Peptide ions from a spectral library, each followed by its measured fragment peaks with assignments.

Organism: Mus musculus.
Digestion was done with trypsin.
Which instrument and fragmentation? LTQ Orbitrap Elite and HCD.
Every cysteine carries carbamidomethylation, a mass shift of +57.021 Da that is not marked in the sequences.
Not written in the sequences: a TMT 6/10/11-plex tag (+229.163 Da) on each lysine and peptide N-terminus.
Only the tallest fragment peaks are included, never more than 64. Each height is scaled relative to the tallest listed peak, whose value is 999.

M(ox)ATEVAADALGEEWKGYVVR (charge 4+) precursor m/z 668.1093
102.0551 [154] Imm-E; 110.0716 [147]; 112.0758 [104]; 120.0810 [179]; 136.0760 [127] Imm-Y
143.0818 [101] int. AA; 143.1180 [86] int. VA-CO; 159.0778 [80] int. AD-CO; 159.0919 [140] Imm-W; 171.1133 [91] int. VA
175.1194 [291] y1+; 187.0717 [202] int. AD; 188.1594 [60]; 230.1707 [631] cleaved tag; 248.1811 [120]
257.1626 [62] y2-NH3+; 258.1089 [297] int. AAD; 266.1442 [179]; 329.2394 [70]; 330.2698 [65]
330.6651 [131]; 376.2766 [177]; 377.2047 [95] b1+; 386.2596 [59]; 389.2056 [96]
424.7245 [123]; 448.2423 [92] b2+; 457.3003 [91]; 485.2900 [84] b3-CH4SO+; 490.3196 [170]
531.2803 [88] b3-H2O+; 549.2917 [182] b3+; 568.8458 [99] y7++; 586.3369 [127]; 593.3372 [113] y5+
614.3350 [328] b4-CH4SO+; 633.3610 [112] y8++; 650.3352 [100] a4+; 660.4183 [80]; 678.3345 [999] b4+
685.4025 [65]; 697.8865 [59] y9++; 698.3885 [116]; 713.4067 [175] b5-CH4SO+; 726.3974 [495] y10++
726.8984 [597] y10++ isotope; 749.4135 [57]; 759.3973 [98] b5-H2O+; 777.4020 [486] b5+; 782.9395 [183] y11++
818.4594 [130] y12++; 818.9591 [157] y12++ isotope; 848.4375 [150] b6+; 859.4515 [69]; 864.5184 [60]
875.9709 [136] y13++; 911.9920 [144]; 912.4781 [60]; 970.4949 [72]; 1034.4885 [86]
1177.7173 [57]; 1293.6675 [89]; 1294.6567 [104]; 1452.7985 [64]
Chance of being right: 99%

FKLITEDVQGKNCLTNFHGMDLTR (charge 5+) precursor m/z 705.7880
101.0705 [92] Imm-Q; 110.0713 [999] Imm-H; 120.0809 [580] Imm-F; 133.0426 [80] Imm-C(cam); 158.0923 [85] y1-NH3+
169.1333 [85]; 175.1190 [315] y1+; 176.1596 [75]; 188.1597 [60]; 230.1707 [674] cleaved tag
259.1404 [93] y2-NH3+; 304.0981 [101] int. GMD; 346.1253 [82] int. TED; 367.7504 [73] b2++; 376.2743 [62]
389.2508 [337] y3+; 410.2986 [110]; 415.2043 [242] y7++; 424.2962 [152] b3++; 466.8373 [82]
480.8402 [174] b4++; 481.7857 [106]; 504.2778 [97] y4+; 587.3278 [61]; 595.8831 [152] b6++
617.4025 [86]; 626.3144 [68]; 635.3179 [136] y5+; 644.3949 [123] b7-H2O++; 649.7343 [82] b11+++
652.9008 [117]; 653.3956 [861] b7++; 657.4022 [62]; 661.3626 [70]; 674.3553 [102]
687.7449 [122] b12+++; 689.4423 [65]; 692.3414 [972] y6+; 702.9323 [185] b8++; 711.4351 [71]
724.3708 [220]; 731.7637 [64]; 732.0896 [122]; 732.4367 [127]; 741.0900 [140] b13+++
766.9562 [70] b9++; 767.4620 [104] b9++ isotope; 769.7889 [72]; 779.1188 [73]; 787.4453 [125]
806.4659 [81]; 812.4729 [84] b15+++; 813.1458 [109]; 829.3985 [328] y7+; 850.8190 [99]
879.0029 [65]; 888.7903 [123]; 889.7978 [145]; 890.4775 [62]; 930.4673 [94]
1090.5018 [102] y9+; 1091.5266 [71]; 1191.5594 [98] y10+; 1305.7677 [68] b7+
Chance of being right: 99%

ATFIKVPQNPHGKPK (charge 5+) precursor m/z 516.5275
110.0715 [167] Imm-H; 115.0870 [74]; 120.0810 [88] Imm-F; 159.1335 [53]; 166.0616 [49]
176.1597 [42]; 188.1598 [51]; 198.1235 [57] int. PQ-CO; 207.1248 [85] int. PH-CO; 226.1195 [108] int. PQ
230.1708 [768] cleaved tag; 235.1198 [88] int. PH; 301.2081 [66] b1+; 313.2451 [63]; 315.1101 [47]
330.2712 [163]; 340.1632 [81] int. PQN; 342.2281 [131] y5+++; 345.5567 [53]; 374.5793 [49] y6+++
376.2769 [64] y1+; 386.2600 [95]; 402.2561 [143] b2+; 415.2889 [84] int. GK; 415.7985 [60] y3++
443.8092 [63]; 444.3088 [702] y4++; 457.3376 [46] int. KV; 471.3529 [38] int. IK; 473.3304 [398] y2+
496.3396 [124]; 502.3143 [39]; 509.8363 [77]; 510.3381 [999] b5++; 510.6450 [40]
512.8383 [430] y5++; 521.3292 [45] a3+; 545.8740 [245]; 549.3250 [374] b3+; 551.3790 [74]
551.8760 [123]; 552.3599 [66]; 559.8717 [548] b6++; 561.3659 [359] y6++; 618.3902 [49] y7++
623.8704 [49]; 634.4259 [76]; 649.3992 [40] int. PHGK; 658.4315 [98]; 662.4109 [92] b4+
672.4279 [163] b8++; 673.9144 [50]; 679.4389 [68]; 680.9406 [43]; 715.4513 [44]
729.4684 [182]; 729.9493 [111]; 730.9435 [86] y9++; 861.5415 [70]; 866.5457 [74]
887.6107 [88] y4+; 960.6116 [56]; 963.5959 [69]; 964.6015 [72]
Chance of being right: 99%

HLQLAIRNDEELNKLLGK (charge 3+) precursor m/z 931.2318
101.0712 [32] Imm-Q; 110.0715 [183] Imm-H; 120.0811 [49]; 133.0434 [107]; 155.1269 [34]
156.1234 [76]; 157.1343 [32]; 158.1283 [48]; 159.0228 [21]; 159.1335 [64]
169.1343 [46]; 173.1501 [74]; 175.1568 [65]; 176.0494 [67]; 186.1534 [51]
188.1602 [74]; 197.1294 [25]; 204.0444 [60]; 216.0986 [24]; 229.1678 [42]
230.1708 [999] cleaved tag; 242.1511 [25]; 248.1814 [26]; 267.1097 [47]; 270.0917 [60]
271.1232 [25]; 272.1072 [27]; 289.1334 [50]; 311.1721 [37]; 330.2713 [31]
339.2354 [105] a1+; 354.1421 [22]; 367.2302 [244] b1+; 376.2770 [134] y1+; 412.2205 [21]
433.2986 [145] y2+; 452.3209 [26] a2+; 480.3146 [91] b2+; 504.3373 [36]; 522.2364 [22]
546.3830 [104] y3+; 561.2989 [20]; 591.3676 [58]; 608.3732 [80] b3+; 645.8781 [33] b9++
653.2912 [24]; 659.4661 [68] y4+; 721.4598 [41] b4+; 751.3907 [74]; 792.4954 [45] b5+
850.4661 [27]; 905.5793 [21] b6+; 921.5037 [29]; 925.5641 [34] p-NH3+++; 1053.1233 [23]
1067.1245 [27] b14++; 1067.6180 [39] b14++ isotope; 1273.7386 [21]; 1281.7740 [21]; 1290.7592 [41] b9+
1308.7842 [21]; 1309.2784 [42]; 1317.3035 [46]; 1317.7899 [132]
Chance of being right: 99%